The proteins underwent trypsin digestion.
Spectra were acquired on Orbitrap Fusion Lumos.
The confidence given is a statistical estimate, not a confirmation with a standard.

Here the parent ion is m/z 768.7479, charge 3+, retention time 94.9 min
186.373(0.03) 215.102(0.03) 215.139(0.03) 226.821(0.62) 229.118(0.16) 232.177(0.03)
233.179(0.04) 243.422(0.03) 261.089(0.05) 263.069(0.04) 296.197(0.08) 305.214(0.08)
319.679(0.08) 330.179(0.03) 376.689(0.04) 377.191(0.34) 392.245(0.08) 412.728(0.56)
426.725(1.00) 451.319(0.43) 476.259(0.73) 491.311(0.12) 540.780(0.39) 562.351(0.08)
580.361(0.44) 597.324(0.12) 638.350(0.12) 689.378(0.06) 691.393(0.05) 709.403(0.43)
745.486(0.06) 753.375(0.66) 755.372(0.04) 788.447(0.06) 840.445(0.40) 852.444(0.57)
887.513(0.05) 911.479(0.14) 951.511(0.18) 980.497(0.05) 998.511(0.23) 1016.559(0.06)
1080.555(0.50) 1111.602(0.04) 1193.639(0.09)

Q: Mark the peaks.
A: {"451.32": "y_1", "580.36": "y_2", "709.40": "y_3", "840.45": "y_4", "911.48": "y_5", "998.51": "y_6", "1111.60": "y_7", "392.25": "b_1", "491.31": "b_2", "638.35": "b_3", "753.38": "b_4", "852.44": "b_5", "951.51": "b_6", "1080.56": "b_7", "1193.64": "b_8", "562.35": "y_2-H2O", "691.39": "y_3-H2O", "980.50": "y_6-H2O", "689.38": "b_4-CH4SO", "788.45": "b_5-CH4SO", "887.51": "b_6-CH4SO", "1016.56": "b_7-CH4SO", "215.10": "int(DV)", "229.12": "int(VE)", "261.09": "int(ME)", "263.07": "int(M[Oxidation]D)", "305.21": "intact tag"}

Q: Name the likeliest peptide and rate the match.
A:
1) [TMTpro]-SVM[Oxidation]DVVELISAMEEK[TMTpro]	0.99

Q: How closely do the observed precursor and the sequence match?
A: The calculated value is m/z 768.7489, and the resulting error is -1.3 ppm.

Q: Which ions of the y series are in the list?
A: y1, y2, y3, y4, y5, y6 and y7.

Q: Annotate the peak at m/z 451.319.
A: That peak, m/z 451.319, is y_1: the last residue (K), charge 1+.

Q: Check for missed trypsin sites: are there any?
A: Zero.